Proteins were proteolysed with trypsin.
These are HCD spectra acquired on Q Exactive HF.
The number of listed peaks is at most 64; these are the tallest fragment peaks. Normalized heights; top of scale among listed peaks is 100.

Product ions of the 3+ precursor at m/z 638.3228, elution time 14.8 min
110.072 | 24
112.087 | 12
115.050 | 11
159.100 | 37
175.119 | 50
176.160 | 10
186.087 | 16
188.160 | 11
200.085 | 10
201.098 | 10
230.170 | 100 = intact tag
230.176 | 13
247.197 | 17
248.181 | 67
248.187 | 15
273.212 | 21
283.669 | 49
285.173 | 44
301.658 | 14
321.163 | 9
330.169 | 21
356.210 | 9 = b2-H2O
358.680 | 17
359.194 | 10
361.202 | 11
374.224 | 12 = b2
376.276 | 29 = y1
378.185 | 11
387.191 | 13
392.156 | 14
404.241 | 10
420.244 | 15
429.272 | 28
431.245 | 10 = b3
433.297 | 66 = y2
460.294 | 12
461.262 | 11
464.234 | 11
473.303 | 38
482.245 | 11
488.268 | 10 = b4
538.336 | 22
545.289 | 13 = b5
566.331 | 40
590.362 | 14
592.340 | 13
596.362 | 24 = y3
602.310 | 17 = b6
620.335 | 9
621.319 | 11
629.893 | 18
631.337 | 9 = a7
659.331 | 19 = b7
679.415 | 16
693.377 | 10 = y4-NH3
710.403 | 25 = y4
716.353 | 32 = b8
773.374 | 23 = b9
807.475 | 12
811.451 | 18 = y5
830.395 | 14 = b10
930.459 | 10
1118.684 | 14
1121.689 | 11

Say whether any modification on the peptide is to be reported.
Yes, this peptide has a TMT 6/10/11-plex tag on the N-terminus and a TMT 6/10/11-plex tag on K18.

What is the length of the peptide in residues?
18 residues long.

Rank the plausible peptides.
(+229.16)-GSGGGGGGGGQGSTNYGK(+229.16)
Probability: 99%